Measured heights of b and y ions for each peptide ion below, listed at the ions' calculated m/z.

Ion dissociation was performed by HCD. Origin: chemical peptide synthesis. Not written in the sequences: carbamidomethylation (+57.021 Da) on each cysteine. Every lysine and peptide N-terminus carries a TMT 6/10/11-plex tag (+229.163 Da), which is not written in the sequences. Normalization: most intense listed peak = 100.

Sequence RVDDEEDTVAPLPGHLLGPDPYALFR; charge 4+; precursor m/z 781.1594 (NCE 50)
[175.119, 39] = y1; [193.639, 4] = b1++; [300.687, 27] = b3++;
[358.200, 43] = b4++; [386.271, 9] = b1; [422.722, 10] = b5++;
[435.271, 4] = y3; [485.340, 2] = b2; [487.243, 17] = b6++;
[506.309, 8] = y4; [544.757, 100] = b7++; [595.280, 50] = b8++;
[600.367, 16] = b3; [644.815, 17] = b9++; [669.372, 2] = y5;
[680.333, 17] = b10++; [715.394, 27] = b4; [728.859, 3] = b11++;
[766.425, 97] = y6; [844.436, 6] = b5; [862.439, 2] = b14++;
[881.452, 2] = y7; [973.479, 7] = b6; [978.504, 2] = y8;
[1035.526, 6] = y9; [1088.506, 38] = b7; [1148.610, 5] = y10;
[1189.553, 15] = b8; [1261.632, 6] = y23++; [1288.622, 5] = b9;
[1359.659, 8] = b10

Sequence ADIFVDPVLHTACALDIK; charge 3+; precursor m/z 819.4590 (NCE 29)
[301.207, 3] = b1; [376.276, 21] = y1; [416.234, 13] = b2;
[489.360, 34] = y2; [529.318, 9] = b3; [604.387, 18] = y3;
[629.345, 24] = y9++; [668.877, 17] = b10++; [676.387, 13] = b4;
[685.887, 8] = y10++; [717.471, 16] = y4; [719.401, 18] = b11++;
[754.919, 8] = b12++; [775.455, 20] = b5; [783.947, 34] = y12++;
[788.508, 15] = y5; [834.935, 7] = b13++; [841.461, 2] = y13++;
[870.453, 6] = b14++; [890.482, 100] = b6; [926.995, 4] = b15++;
[948.539, 24] = y6; [984.509, 11] = b16++; [987.535, 4] = b7;
[1019.576, 35] = y7; [1021.071, 2] = y16++; [1041.051, 2] = b17++;
[1086.603, 26] = b8; [1120.623, 38] = y8; [1199.687, 30] = b9;
[1257.682, 14] = y9; [1336.746, 1] = b10; [1370.766, 3] = y10

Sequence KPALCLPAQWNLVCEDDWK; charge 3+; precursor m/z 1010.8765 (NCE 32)
[294.218, 3] = b1++; [342.744, 1] = b2++; [376.276, 28] = y1;
[378.263, 3] = b3++; [434.805, 6] = b4++; [514.820, 68] = b5++;
[541.245, 5] = y6++; [562.355, 53] = y2; [571.362, 97] = b6++;
[587.428, 43] = b1; [590.779, 1] = y7++; [619.888, 8] = b7++;
[655.407, 46] = b8++; [677.382, 24] = y3; [719.436, 100] = b9++;
[755.518, 5] = b3; [792.409, 24] = y4; [797.382, 2] = y10++;
[812.476, 29] = b10++; [868.602, 10] = b4; [869.497, 75] = b11++;
[921.452, 21] = y5; [926.039, 41] = b12++; [945.456, 8] = y13++;
[975.574, 14] = b13++; [1028.633, 17] = b5; [1055.589, 3] = b14++;
[1081.482, 72] = y6; [1141.717, 40] = b6; [1180.551, 38] = y7;
[1235.137, 2] = b17++; [1293.635, 12] = y8; [1309.807, 9] = b8;
[1407.678, 14] = y9; [1437.865, 9] = b9; [1593.757, 5] = y10;
[1623.945, 2] = b10; [1889.905, 1] = y13

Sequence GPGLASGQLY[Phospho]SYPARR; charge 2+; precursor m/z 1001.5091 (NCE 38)
[175.119, 100] = y1; [287.192, 77] = b1; [331.220, 4] = y2;
[384.244, 7] = b2; [402.257, 3] = y3; [441.266, 39] = b3;
[499.310, 17] = y4; [554.350, 62] = b4; [625.387, 41] = b5;
[645.803, 1] = y10++; [662.373, 6] = y5; [712.419, 19] = b6;
[724.838, 2] = y12++; [749.405, 6] = y6; [769.441, 11] = b7;
[858.417, 10] = y15++; [897.499, 25] = b8; [914.453, 25] = b15++;
[1010.583, 16] = b9; [1105.519, 4] = y8; [1253.613, 5] = b10;
[1290.599, 6] = y10; [1340.645, 5] = b11; [1377.631, 9] = y11;
[1448.668, 6] = y12; [1503.708, 7] = b12; [1561.752, 2] = y13;
[1671.798, 4] = b14; [1715.827, 4] = y15; [1827.899, 7] = b15

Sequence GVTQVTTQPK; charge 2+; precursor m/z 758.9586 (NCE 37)
[287.192, 15] = b1; [376.276, 15] = y1; [386.260, 23] = b2;
[473.328, 100] = y2; [487.308, 19] = b3; [601.387, 8] = y3;
[615.366, 40] = b4; [714.435, 27] = b5; [803.482, 21] = y5;
[815.482, 18] = b6; [902.551, 10] = y6; [916.530, 15] = b7;
[1030.609, 5] = y7; [1044.589, 24] = b8; [1131.657, 9] = y8

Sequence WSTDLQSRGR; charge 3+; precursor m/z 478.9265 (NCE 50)
[175.119, 100] = y1; [232.140, 70] = y2; [238.140, 9] = y4++;
[302.170, 7] = y5++; [358.712, 38] = y6++; [416.250, 80] = b1;
[503.282, 57] = b2; [603.332, 9] = y5; [604.329, 21] = b3;
[716.416, 5] = y6; [719.356, 81] = b4; [831.443, 1] = y7;
[832.440, 2] = b5; [960.499, 5] = b6; [1019.523, 1] = y9

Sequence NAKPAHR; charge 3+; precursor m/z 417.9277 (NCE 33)
[175.119, 100] = y1; [240.638, 1] = y4++; [312.178, 3] = y2;
[344.213, 8] = b1; [383.215, 1] = y3; [386.758, 44] = b3++;
[415.250, 5] = b2; [419.266, 6] = y5++; [435.284, 4] = b4++;
[454.785, 12] = y6++; [470.803, 69] = b5++; [480.268, 18] = y4;
[539.332, 74] = b6++; [772.508, 2] = b3

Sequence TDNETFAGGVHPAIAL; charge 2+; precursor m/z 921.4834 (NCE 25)
[316.223, 3] = y3; [331.218, 2] = b1; [446.245, 11] = b2;
[484.313, 42] = y5; [621.372, 9] = y6; [679.831, 61] = b11++;
[689.330, 4] = b4; [728.357, 9] = b12++; [763.875, 60] = b13++;
[777.462, 1] = y8; [790.378, 3] = b5; [820.418, 100] = b14++;
[834.483, 3] = y9; [855.936, 73] = b15++; [905.520, 2] = y10;
[937.446, 3] = b6; [1008.484, 5] = b7; [1052.589, 1] = y11;
[1065.505, 2] = b8; [1122.526, 6] = b9; [1153.636, 1] = y12;
[1221.595, 25] = b10; [1358.654, 29] = b11; [1396.722, 2] = y14

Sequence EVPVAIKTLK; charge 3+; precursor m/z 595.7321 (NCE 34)
[359.213, 31] = b1; [376.276, 15] = y1; [458.281, 51] = b2;
[474.336, 9] = y4++; [489.360, 8] = y2; [530.878, 14] = y5++;
[555.334, 1] = b3; [566.397, 14] = y6++; [590.407, 21] = y3;
[598.394, 21] = b7++; [615.931, 3] = y7++; [648.918, 11] = b8++;
[654.402, 7] = b4; [664.458, 100] = y8++; [705.460, 8] = b9++;
[713.992, 29] = y9++; [725.440, 7] = b5; [838.524, 3] = b6;
[947.665, 4] = y4; [1060.749, 2] = y5